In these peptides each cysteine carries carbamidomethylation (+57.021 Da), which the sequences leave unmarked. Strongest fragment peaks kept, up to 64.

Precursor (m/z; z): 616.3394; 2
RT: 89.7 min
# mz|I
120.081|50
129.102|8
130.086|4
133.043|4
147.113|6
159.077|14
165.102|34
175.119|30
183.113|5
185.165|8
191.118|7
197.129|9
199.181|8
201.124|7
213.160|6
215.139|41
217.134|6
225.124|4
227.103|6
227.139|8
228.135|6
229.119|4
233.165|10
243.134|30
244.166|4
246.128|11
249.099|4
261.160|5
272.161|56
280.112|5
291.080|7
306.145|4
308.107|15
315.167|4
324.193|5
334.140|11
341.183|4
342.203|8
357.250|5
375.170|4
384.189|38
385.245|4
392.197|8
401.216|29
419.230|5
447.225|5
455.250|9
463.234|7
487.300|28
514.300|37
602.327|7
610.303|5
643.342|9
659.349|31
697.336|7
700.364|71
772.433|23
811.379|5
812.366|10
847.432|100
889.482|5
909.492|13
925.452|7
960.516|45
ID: TGIIFGEIPER
Probability: 99%
Formula: C56H90N14O17
Theoretical neutral mass: 1230.6608 Da
Precursor error: +2.8 ppm
Share of listed intensity explained: 62%
Bond coverage: 8 of 10
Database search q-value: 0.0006
Protein: Met-10+ like-protein (HMPREF0397_0168, D5RAD3)
Organism: Fusobacterium nucleatum
Precursor neutral mass: 1230.664 Da
Explained peaks:
120.081	immonium F
159.077	b2
175.119	y1
215.139	internal-EI-CO
225.124	internal-EI-H2O
227.103	internal-PE
233.165	internal-IF-CO
243.134	internal-EI
244.166	a3
261.160	internal-IF
272.161	b3
334.140	internal-FGE
357.250	a4
384.189	y3-NH3
385.245	b4
401.216	y3
447.225	internal-IFGE
514.300	y4
643.342	y5
700.364	y6
847.432	y7
960.516	y8
Likely co-fragmented peptide: FCINSFANMK (2+, m/z 616.28): y1 147.113, b2 308.107, y3 392.197, y4 463.234, y5 610.303, y6 697.336, y7 811.379

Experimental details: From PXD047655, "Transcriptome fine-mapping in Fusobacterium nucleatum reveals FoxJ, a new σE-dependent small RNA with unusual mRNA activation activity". Sampled organism(s): Fusobacterium nucleatum subsp. nucleatum ATCC 23726. Recorded for this sample: strain: ATCC 23726; material: cells; genome: NZ_CP028109.1. Protein digestion was performed with trypsin. Instrument and fragmentation method: Orbitrap Fusion, HCD.